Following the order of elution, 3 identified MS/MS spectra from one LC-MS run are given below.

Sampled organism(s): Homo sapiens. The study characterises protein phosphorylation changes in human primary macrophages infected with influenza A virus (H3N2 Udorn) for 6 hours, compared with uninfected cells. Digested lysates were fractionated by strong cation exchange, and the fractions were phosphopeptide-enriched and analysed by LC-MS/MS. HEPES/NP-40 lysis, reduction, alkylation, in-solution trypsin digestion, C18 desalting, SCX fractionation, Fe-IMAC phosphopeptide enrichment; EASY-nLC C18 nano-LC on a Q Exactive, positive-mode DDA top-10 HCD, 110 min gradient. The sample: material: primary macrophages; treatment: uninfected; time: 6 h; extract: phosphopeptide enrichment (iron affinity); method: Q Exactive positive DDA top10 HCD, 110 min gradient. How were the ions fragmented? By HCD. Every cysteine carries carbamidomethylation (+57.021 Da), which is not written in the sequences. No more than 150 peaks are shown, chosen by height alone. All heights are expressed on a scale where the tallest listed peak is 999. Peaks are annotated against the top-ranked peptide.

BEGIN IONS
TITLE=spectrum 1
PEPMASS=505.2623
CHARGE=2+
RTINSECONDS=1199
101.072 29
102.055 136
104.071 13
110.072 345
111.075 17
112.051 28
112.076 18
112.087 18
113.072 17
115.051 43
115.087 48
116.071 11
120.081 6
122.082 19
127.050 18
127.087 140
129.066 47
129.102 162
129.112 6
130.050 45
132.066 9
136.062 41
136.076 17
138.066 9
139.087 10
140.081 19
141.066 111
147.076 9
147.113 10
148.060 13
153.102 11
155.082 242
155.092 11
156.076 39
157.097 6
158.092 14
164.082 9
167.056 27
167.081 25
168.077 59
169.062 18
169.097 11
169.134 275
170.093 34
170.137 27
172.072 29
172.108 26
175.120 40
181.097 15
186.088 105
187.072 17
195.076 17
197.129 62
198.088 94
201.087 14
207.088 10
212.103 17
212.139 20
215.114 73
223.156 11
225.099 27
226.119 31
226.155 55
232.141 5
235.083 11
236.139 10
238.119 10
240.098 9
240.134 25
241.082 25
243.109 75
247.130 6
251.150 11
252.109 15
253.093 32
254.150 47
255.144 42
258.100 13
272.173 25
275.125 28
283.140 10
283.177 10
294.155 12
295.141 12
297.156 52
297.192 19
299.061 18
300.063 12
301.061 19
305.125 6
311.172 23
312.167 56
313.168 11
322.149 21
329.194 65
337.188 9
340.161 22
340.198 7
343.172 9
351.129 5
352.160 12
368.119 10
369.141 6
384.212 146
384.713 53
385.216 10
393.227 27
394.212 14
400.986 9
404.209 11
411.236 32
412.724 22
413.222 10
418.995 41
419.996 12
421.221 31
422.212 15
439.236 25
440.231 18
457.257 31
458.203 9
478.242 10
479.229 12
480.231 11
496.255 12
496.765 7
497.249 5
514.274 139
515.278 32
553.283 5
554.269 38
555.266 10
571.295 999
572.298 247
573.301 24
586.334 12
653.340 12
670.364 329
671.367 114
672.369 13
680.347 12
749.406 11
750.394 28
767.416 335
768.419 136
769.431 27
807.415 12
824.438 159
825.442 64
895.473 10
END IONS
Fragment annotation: [(101.07, "Imm-Q"), (112.09, "Imm-R-NH3"), (115.05, "b(2)"), (127.09, "int(GP-CO)"), (129.07, "int(GA)"), (129.10, "int(VG-CO)"), (129.11, "Imm-R"), (155.08, "int(GP)"), (157.10, "int(VG)"), (158.09, "a(3)"), (168.08, "b(3)-H2O"), (169.13, "int(PV-CO)"), (170.14, "int(PV-CO) isotope"), (175.12, "y(1)"), (186.09, "b(3)"), (197.13, "int(PV)"), (215.11, "a(4)"), (225.10, "b(4)-H2O"), (226.12, "int(AGP)"), (243.11, "b(4)"), (254.15, "int(GPV)"), (255.14, "y(2)-NH3"), (272.17, "y(2)"), (283.14, "int(QGP)"), (311.17, "int(GPVG)"), (312.17, "y(3)-NH3"), (313.17, "y(3)-NH3 isotope"), (322.15, "b(5)-H2O"), (329.19, "y(3)"), (340.16, "b(5)"), (384.21, "y(8)^2+"), (384.71, "y(8)^2+ isotope"), (385.22, "y(8)^2+ 2nd isotope"), (404.21, "y(9)-NH3^2+"), (412.72, "y(9)^2+"), (413.22, "y(9)^2+ isotope"), (421.22, "b(6)-H2O"), (440.23, "y(4)-NH3"), (457.26, "y(4)"), (478.24, "b(7)-H2O"), (496.26, "b(7)"), (497.25, "y(5)-NH3"), (514.27, "y(5)"), (515.28, "y(5) isotope"), (554.27, "y(6)-NH3"), (571.30, "y(6)"), (572.30, "y(6) isotope"), (573.30, "y(6) 2nd isotope"), (653.34, "y(7)-NH3"), (670.36, "y(7)"), (671.37, "y(7) isotope"), (672.37, "y(7) 2nd isotope"), (750.39, "y(8)-NH3"), (767.42, "y(8)"), (768.42, "y(8) isotope"), (807.42, "y(9)-NH3"), (824.44, "y(9)"), (825.44, "y(9) isotope"), (895.47, "y(10)")]
Putative IDs:
1. GGAGPVGGQGPR (0.99)
Order taken from the database: none

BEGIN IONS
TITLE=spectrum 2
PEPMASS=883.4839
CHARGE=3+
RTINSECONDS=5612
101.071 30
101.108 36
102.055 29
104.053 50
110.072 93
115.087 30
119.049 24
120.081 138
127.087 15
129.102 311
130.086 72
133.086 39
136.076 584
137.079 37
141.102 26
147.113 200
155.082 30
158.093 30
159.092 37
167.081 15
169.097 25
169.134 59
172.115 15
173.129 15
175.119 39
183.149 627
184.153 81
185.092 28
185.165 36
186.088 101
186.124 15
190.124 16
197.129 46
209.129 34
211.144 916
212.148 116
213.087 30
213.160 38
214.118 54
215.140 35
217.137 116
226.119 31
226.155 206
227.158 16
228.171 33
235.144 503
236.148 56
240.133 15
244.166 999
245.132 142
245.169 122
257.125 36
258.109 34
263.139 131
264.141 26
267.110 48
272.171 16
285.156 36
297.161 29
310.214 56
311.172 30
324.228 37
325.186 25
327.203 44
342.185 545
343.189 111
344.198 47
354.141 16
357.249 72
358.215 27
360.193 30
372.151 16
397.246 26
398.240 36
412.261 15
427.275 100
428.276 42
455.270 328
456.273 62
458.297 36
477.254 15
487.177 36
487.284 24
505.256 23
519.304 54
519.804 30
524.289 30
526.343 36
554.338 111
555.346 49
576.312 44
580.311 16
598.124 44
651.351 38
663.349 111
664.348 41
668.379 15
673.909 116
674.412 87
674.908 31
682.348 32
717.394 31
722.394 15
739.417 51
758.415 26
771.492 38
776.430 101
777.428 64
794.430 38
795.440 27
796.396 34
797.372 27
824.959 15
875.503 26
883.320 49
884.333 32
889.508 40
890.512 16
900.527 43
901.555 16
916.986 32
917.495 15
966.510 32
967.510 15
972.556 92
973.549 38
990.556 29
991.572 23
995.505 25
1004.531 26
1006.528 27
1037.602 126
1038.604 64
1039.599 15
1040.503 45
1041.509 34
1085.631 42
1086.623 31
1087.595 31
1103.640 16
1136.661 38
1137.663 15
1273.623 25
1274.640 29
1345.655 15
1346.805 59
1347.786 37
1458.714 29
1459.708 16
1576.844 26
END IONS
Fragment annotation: [(101.11, "Imm-K"), (102.06, "Imm-E"), (104.05, "Imm-M"), (110.07, "Imm-H"), (129.10, "y(1)-H2O"), (130.09, "y(1)-NH3"), (136.08, "Imm-Y"), (137.08, "Imm-Y isotope"), (147.11, "y(1)"), (158.09, "int(NA-CO)"), (169.13, "int(VP-CO)"), (183.15, "int(PL-CO)"), (184.15, "int(PL-CO) isotope"), (185.09, "int(DP-CO)"), (185.17, "int(LV-CO)"), (186.09, "int(NA)"), (186.12, "int(VN-CO)"), (197.13, "int(VP)"), (211.14, "int(PL)"), (212.15, "int(PL) isotope"), (213.09, "int(DP)"), (213.16, "int(LV)"), (214.12, "int(VN)"), (215.14, "int(LT)"), (226.16, "y(2)-H2O"), (227.16, "y(2)-H2O isotope"), (235.14, "a(2)"), (236.15, "a(2) isotope"), (244.17, "y(2)"), (245.13, "b(2)-H2O"), (245.17, "y(2) isotope"), (257.13, "int(NAA)"), (258.11, "int(AAD)"), (263.14, "b(2)"), (264.14, "b(2) isotope"), (267.11, "int(HE)"), (285.16, "int(VNA)"), (310.21, "int(VPL)"), (327.20, "int(LVN)"), (342.19, "b(3)-H2O"), (343.19, "b(3)-H2O isotope"), (344.20, "int(MLV)"), (354.14, "int(HES)"), (357.25, "y(3)"), (358.22, "int(LML)"), (360.19, "b(3)"), (372.15, "int(NAAD)"), (398.24, "int(LVNA)"), (455.27, "b(4)-H2O"), (456.27, "b(4)-H2O isotope"), (458.30, "y(4)"), (519.30, "y(9)^2+"), (519.80, "y(9)^2+ isotope"), (554.34, "int(PLMLV)"), (555.35, "int(PLMLV) isotope"), (576.31, "int(PLVHE)"), (663.35, "int(PLVHES)"), (664.35, "int(PLVHES) isotope"), (668.38, "int(PLMLVN)"), (673.91, "y(12)^2+"), (674.41, "y(12)^2+ isotope"), (674.91, "y(12)^2+ 2nd isotope"), (717.39, "b(6)"), (771.49, "y(7)"), (900.53, "y(8)"), (916.99, "y(17)^2+"), (917.50, "y(17)^2+ isotope"), (966.51, "y(18)^2+"), (1037.60, "y(9)"), (1038.60, "y(9) isotope"), (1039.60, "y(9) 2nd isotope"), (1136.66, "y(10)"), (1137.66, "y(10) isotope"), (1346.81, "y(12)"), (1576.84, "y(14)")]
Putative IDs:
1. YVPLMLVNAADDPLVHESLLTIPK (0.99)
Order taken from the database: Y1-V2, L4-L6, N8-A10, P13-L14, S18-L20

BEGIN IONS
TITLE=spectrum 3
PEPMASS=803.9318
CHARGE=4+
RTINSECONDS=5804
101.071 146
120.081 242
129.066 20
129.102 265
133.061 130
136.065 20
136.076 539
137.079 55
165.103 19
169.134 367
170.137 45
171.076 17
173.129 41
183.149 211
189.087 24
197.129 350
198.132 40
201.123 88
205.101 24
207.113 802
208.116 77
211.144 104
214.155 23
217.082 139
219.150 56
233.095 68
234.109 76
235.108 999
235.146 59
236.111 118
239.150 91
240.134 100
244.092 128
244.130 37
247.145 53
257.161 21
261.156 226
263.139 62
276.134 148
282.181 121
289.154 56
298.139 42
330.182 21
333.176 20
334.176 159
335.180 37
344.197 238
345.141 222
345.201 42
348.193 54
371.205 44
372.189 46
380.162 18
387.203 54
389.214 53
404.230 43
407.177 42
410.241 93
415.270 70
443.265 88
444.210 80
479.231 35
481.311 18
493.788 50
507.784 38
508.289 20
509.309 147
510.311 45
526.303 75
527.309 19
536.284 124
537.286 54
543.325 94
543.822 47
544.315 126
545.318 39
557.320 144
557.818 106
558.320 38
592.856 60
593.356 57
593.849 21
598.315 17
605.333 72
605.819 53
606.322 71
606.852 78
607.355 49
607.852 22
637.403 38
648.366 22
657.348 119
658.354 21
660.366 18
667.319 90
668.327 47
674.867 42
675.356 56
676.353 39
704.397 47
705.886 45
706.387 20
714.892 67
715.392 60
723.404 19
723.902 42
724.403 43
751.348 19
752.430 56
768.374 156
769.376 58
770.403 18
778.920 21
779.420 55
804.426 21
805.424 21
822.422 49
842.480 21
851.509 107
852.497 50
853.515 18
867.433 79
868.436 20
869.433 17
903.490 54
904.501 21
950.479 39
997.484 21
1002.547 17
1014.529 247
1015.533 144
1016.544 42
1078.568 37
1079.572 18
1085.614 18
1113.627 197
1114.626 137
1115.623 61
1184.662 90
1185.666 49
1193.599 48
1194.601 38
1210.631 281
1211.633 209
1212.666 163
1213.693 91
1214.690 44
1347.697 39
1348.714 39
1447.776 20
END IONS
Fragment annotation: [(101.07, "Imm-Q"), (120.08, "Imm-F"), (133.06, "y(1)"), (136.08, "Imm-Y"), (137.08, "Imm-Y isotope"), (169.13, "int(VP-CO)"), (170.14, "int(VP-CO) isotope"), (173.13, "int(VT-CO)"), (183.15, "int(PI-CO)"), (189.09, "int(TD-CO)"), (197.13, "int(VP)"), (198.13, "int(VP) isotope"), (201.12, "int(VT)"), (205.10, "int(TM-CO)"), (207.11, "a(2)"), (208.12, "a(2) isotope"), (211.14, "int(PI)"), (217.08, "int(TD)"), (219.15, "int(VF-CO)"), (233.10, "int(TM)"), (235.11, "b(2)"), (235.15, "int(YV-CO)"), (236.11, "b(2) isotope"), (244.09, "int(DQ)"), (244.13, "y(2)-NH3"), (247.15, "int(VF)"), (257.16, "int(QK)"), (261.16, "y(2)"), (263.14, "int(YV)"), (276.13, "int(FQ)"), (282.18, "int(PIA)"), (330.18, "int(FVT-H2O)"), (334.18, "b(3)"), (335.18, "b(3) isotope"), (344.20, "int(PVF)"), (345.14, "int(TDQ)"), (345.20, "int(PVF) isotope"), (348.19, "int(FVT)"), (371.21, "y(3)-H2O"), (372.19, "y(3)-NH3"), (380.16, "int(TMF)"), (389.21, "y(3)"), (404.23, "int(FQK)"), (407.18, "int(MFQ)"), (410.24, "int(PIAQ)"), (443.27, "int(PVFV)"), (444.21, "int(VTDQ)"), (479.23, "int(FVTM)"), (509.31, "int(PIAQV)"), (510.31, "int(PIAQV) isotope"), (526.30, "b(5)-H2O"), (527.31, "b(5)-H2O isotope"), (536.28, "y(4)"), (537.29, "y(4) isotope"), (544.32, "b(5)"), (545.32, "b(5) isotope"), (605.82, "y(10)^2+"), (606.32, "y(10)^2+ isotope"), (637.40, "int(PIAQVK)"), (667.32, "y(5)"), (668.33, "y(5) isotope"), (675.36, "int(PVFVTM)"), (714.89, "b(13)-H2O^2+"), (715.39, "b(13)-H2O^2+ isotope"), (723.90, "b(13)^2+"), (724.40, "b(13)^2+ isotope"), (751.35, "y(6)-NH3"), (768.37, "y(6)"), (769.38, "y(6) isotope"), (842.48, "b(8)"), (867.43, "y(7)"), (868.44, "y(7) isotope"), (869.43, "y(7) 2nd isotope"), (997.48, "y(8)-NH3"), (1085.61, "b(10)"), (1184.66, "b(11)"), (1185.67, "b(11) isotope"), (1193.60, "y(10)-NH3"), (1194.60, "y(10)-NH3 isotope"), (1210.63, "y(10)"), (1211.63, "y(10) isotope")]
Putative IDs:
1. AYVPIAQVKDVYVVTDQIPVFVTMFQKN (0.99)
Order taken from the database: A1-Y2, P4-I5, A6-V8, K9-D10, Y12-V13, V14-I18, P19-F21